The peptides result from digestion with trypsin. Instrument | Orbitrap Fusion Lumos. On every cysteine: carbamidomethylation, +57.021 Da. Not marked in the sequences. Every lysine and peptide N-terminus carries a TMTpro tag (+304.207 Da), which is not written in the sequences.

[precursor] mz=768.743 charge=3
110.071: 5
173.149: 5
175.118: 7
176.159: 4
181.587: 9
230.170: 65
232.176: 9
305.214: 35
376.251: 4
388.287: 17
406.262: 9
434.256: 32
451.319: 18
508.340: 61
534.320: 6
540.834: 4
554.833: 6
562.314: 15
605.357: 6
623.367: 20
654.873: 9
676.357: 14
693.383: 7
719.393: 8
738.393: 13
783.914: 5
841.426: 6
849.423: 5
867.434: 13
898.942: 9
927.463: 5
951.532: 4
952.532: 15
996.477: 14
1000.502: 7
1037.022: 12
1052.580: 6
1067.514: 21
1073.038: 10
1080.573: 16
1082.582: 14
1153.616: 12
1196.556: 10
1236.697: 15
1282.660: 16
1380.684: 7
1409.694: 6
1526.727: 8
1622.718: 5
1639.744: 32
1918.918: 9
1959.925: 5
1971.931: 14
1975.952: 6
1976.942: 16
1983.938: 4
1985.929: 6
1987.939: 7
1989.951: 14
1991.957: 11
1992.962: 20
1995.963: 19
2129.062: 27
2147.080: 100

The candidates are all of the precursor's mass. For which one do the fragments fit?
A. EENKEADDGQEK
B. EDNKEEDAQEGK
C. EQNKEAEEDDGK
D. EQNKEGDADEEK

The answer is C. b and y ions that find a matching peak: 3 for A, 5 for B, 17 for C and 8 for D.

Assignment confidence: high
Assignments: tag ion at 305.214, a1 at 406.262, b1 at 434.256, y1 at 451.319, y2 at 508.340, a2 at 534.320, b4 2+ at 554.833, b2 at 562.314, y3-H2O at 605.357, y3 at 623.367, b6 2+ at 654.873, b3 at 676.357, b7 2+ at 719.393, y4 at 738.393, b8 2+ at 783.914, b9 2+ at 841.426, y5-H2O at 849.423, y5 at 867.434, b10 2+ at 898.942, y6 at 996.477, y7 at 1067.514, y8 at 1196.556